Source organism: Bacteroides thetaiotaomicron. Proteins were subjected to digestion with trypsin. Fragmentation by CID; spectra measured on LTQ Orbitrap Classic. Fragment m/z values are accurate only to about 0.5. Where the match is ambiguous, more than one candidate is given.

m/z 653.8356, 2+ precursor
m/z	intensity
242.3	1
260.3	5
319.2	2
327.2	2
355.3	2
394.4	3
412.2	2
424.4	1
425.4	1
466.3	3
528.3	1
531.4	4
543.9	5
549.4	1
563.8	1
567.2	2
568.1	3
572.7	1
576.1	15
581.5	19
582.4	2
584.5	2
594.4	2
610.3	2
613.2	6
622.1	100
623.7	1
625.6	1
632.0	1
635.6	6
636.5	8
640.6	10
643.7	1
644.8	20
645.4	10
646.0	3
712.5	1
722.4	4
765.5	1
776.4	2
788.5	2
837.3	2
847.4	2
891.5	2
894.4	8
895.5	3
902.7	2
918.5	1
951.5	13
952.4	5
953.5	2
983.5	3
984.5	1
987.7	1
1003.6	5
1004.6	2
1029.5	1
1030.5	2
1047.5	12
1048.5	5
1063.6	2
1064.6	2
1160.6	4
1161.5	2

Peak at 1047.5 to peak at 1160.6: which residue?
Observed 113.1, residue mass 113.1, matched to leucine or isoleucine (L/I).

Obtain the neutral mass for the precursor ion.
Applying (m/z − 1.00728) × 2 yields 1305.657 Da.

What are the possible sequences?
GVM[+15.9949]TNKEAAELK 0.99

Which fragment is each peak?
260.3: y2, 531.4: y5, 576.1: y10++, 644.8: prec-H2O++, 776.4: b7, 788.5: y7, 918.5: b9, 1003.6: y9, 1004.6: y9 iso1, 1030.5: b10-NH3, 1047.5: b10, 1048.5: b10 iso1, 1160.6: b11, 1161.5: b11 iso1

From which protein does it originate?
Small ribosomal subunit protein uS8 (rpsH, Q8A490), residues 110 to 121.